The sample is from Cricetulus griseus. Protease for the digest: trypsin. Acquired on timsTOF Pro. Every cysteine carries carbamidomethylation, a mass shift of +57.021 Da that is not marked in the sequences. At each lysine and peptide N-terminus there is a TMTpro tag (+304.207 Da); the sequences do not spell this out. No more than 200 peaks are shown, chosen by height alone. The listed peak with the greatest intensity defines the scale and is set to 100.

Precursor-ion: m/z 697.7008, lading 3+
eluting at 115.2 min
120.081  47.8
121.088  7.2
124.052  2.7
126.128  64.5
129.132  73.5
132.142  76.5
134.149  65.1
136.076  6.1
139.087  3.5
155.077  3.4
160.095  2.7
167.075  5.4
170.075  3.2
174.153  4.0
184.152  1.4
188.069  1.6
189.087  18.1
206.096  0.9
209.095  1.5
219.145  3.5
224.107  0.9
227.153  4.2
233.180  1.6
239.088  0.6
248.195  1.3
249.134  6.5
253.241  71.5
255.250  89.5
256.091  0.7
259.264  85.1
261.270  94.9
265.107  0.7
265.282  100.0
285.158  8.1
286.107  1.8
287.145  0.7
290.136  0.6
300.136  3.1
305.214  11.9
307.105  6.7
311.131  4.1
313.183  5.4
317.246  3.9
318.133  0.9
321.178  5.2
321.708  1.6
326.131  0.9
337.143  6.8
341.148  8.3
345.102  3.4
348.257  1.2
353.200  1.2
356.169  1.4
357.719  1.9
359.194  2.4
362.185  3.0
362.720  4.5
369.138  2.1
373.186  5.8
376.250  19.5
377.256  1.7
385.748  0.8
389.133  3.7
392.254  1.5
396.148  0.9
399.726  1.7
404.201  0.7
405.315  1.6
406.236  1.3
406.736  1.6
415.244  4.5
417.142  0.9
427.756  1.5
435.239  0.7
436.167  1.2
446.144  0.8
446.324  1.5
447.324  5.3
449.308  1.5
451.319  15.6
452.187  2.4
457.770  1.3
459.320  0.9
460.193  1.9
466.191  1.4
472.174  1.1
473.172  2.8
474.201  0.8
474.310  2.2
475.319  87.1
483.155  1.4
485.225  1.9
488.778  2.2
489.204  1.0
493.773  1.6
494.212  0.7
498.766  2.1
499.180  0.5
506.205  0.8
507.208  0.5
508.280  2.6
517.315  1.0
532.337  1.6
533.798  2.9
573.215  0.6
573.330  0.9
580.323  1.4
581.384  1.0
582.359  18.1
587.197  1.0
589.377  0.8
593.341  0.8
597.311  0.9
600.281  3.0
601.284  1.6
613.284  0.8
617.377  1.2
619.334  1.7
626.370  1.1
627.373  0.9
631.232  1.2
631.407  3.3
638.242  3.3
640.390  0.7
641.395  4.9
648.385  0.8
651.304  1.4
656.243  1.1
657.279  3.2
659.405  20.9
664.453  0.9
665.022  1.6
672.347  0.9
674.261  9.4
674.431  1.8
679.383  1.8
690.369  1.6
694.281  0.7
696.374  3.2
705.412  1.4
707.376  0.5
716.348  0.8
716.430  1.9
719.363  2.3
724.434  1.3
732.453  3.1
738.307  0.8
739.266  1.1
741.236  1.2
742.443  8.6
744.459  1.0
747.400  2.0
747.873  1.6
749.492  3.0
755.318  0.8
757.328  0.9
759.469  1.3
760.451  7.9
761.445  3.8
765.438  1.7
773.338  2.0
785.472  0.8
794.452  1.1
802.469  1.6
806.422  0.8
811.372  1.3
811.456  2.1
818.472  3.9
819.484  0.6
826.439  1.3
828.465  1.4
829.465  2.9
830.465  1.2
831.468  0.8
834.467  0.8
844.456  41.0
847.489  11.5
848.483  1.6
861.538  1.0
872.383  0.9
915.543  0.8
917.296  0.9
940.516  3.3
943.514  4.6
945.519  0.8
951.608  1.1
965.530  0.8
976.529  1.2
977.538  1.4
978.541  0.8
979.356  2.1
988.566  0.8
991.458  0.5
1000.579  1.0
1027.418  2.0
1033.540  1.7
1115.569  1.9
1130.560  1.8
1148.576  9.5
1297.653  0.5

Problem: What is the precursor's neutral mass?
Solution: The m/z less the proton mass (1.00728), all multiplied by 3, is 2090.081 Da.

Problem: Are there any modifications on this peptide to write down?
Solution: Modifications to report: none.

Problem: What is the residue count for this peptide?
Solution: 14 amino acid residues.

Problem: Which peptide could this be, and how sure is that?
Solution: AVPSTSEGDVFDMK
Reliability: 0.99

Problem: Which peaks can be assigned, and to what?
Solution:
- immonium F, 120.081
- reporter ion, 126.128
- reporter ion, 129.132
- reporter ion, 132.142
- reporter ion, 134.149
- whole tag, 305.214
- a1+, 348.257
- b1+, 376.250
- b1+ 13C, 377.256
- a2+, 447.324
- y1+, 451.319
- b2+, 475.319
- y2+, 582.359
- a4+, 631.407
- b4-H2O+, 641.395
- b4+, 659.405
- y3-H2O+, 679.383
- a5+, 732.453
- b5-H2O+, 742.443
- b5+, 760.451
- a6+, 819.484
- y4-H2O+, 826.439
- b6-H2O+, 829.465
- b6-H2O+ 13C, 830.465
- b6-H2O+ 13C2, 831.468
- y4+, 844.456
- b6+, 847.489
- y5+, 943.514
- b7+, 976.529
- b7+ 13C, 977.538
- b7+ 13C2, 978.541
- b8+, 1033.540
- y7+, 1115.569
- b9-H2O+, 1130.560
- b9+, 1148.576

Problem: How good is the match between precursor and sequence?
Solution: -2.2 ppm, based on a calculated m/z of 697.7023.

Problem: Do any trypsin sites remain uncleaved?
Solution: Zero missed sites.

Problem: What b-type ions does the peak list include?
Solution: b1, b2, b4, b5, b6, b7, b8 and b9.

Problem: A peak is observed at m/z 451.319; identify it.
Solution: m/z 451.319 = y1+; the last residue (K), charge 1+.